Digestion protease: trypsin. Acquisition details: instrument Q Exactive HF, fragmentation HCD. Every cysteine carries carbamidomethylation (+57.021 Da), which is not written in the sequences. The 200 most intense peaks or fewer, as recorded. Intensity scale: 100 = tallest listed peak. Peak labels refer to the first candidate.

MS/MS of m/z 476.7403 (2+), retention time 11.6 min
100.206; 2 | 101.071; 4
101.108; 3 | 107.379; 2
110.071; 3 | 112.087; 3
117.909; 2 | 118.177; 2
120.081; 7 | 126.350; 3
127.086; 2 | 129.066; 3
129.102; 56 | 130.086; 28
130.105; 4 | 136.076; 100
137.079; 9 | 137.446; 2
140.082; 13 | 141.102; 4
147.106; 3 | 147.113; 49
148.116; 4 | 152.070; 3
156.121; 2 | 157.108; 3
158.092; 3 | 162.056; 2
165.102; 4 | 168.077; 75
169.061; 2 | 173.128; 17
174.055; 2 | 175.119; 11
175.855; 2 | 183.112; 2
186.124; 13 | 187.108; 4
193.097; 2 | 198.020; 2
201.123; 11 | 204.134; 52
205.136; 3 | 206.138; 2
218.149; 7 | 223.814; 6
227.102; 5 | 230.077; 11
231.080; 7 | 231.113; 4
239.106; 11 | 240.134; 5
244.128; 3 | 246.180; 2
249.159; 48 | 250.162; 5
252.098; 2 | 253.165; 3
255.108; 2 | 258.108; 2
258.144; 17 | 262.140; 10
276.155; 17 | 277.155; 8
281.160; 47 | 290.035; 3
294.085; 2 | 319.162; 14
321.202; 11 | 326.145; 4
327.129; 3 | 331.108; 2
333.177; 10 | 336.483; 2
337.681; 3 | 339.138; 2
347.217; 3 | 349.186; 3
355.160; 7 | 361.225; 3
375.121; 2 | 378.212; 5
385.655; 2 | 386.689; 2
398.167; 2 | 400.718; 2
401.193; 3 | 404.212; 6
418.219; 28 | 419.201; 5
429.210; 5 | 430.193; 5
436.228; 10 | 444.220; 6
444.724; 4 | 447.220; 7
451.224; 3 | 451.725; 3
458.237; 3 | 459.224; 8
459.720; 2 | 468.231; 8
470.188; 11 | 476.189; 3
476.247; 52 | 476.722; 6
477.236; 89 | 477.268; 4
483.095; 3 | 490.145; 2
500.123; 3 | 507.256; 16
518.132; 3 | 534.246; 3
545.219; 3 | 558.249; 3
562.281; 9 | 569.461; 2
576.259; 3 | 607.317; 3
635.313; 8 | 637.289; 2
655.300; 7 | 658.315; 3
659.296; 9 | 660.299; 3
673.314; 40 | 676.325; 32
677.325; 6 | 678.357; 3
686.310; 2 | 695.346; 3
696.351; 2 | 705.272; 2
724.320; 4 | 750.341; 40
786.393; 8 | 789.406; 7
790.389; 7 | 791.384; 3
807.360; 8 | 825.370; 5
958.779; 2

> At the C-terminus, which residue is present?
Lysine, written K.

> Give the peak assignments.
147.113 y1+ +K | 262.140 y2+ +D | 333.177 y3+ +A | 404.212 y4+ +A | 562.281 y6+ +GT | 676.325 y7+ +N | 789.406 y8+ +L | 277.155 b2+ +YL | 129.102 y1-H2O+ | 130.086 y1-NH3+ | 244.128 y2-H2O+ | 658.315 y7-H2O+ | 659.296 y7-NH3+ | 386.689 y8-NH3++ | 249.159 a2+ | 468.231 precursor-NH3++ | 258.108 internal AAD | 101.108 imm K | 136.076 imm Y | 130.105 y1-H2O+ 13C | 137.079 imm Y 13C | 148.116 y1+ 13C | 250.162 a2+ 13C | 660.299 y7-NH3+ 13C | 677.325 y7+ 13C

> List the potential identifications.
YLNGTAADK
Confidence: 99%

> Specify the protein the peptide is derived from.
Starch synthase 1, chloroplastic/amyloplastic (SS1, Q9FNF2, Arabidopsis thaliana), residues 185 to 193; number of other genes with the same peptide: 4.